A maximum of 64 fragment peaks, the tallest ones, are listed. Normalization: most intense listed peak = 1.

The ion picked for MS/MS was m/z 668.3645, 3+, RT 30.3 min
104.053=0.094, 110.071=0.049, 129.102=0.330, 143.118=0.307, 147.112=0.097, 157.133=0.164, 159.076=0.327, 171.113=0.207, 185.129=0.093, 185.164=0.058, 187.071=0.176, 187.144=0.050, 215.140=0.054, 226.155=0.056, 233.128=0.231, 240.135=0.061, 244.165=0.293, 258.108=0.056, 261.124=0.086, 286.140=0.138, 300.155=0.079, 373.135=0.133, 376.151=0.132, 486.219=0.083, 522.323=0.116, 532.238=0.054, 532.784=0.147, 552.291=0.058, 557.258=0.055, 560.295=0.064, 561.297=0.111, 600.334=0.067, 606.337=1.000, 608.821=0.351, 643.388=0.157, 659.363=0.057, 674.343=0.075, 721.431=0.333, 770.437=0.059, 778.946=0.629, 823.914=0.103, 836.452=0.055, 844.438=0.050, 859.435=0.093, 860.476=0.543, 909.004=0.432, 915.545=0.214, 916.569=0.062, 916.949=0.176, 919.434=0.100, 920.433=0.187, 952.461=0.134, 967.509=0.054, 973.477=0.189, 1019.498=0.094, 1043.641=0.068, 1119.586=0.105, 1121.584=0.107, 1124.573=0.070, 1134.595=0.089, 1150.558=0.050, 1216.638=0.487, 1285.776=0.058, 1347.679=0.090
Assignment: DAPYDGVLEKPLRITGMK
Estimated confidence: 0.90
Lower-ranked matches: n/a
Monoisotopic mass: 2002.0557 Da
Error: +7.9 ppm
Matched intensity: 48%
Backbone bonds with an ion: 8 of 17
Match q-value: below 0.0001
Species: Akkermansia muciniphila
Identified fragments:
mz,ion
147.112,y1+
915.545,y8+
1043.641,y9+
522.323,y9++
1285.776,y11+
643.388,y11++
721.431,y13++
778.946,y14++
860.476,y15++
909.004,y16++
606.337,y16+++
187.071,b2+
129.102,y1-H2O+
261.124,y2-NH3+
770.437,y14-NH3++
159.076,a2+
376.151,internal PYD
532.238,internal PYDGV
104.053,Imm-M
Likely co-fragmented peptide: VADAGEIMPPKSTWFEPK (3+), giving b2+ 171.113, y2+ 244.165, b3+ 286.140, y9+ 1119.586, y10+ 1216.638, y11+ 1347.679

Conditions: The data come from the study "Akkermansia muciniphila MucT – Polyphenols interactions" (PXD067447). Taxon: Akkermansia muciniphila ATCC BAA-835. The sample: strain: MucT (ATCC BAA-835); material: cells; medium: basal medium; treatment: vehicle control; time: 12 h. Protease used: trypsin. The measurements used Orbitrap Exploris 480 as the mass spectrometer and HCD for fragmentation.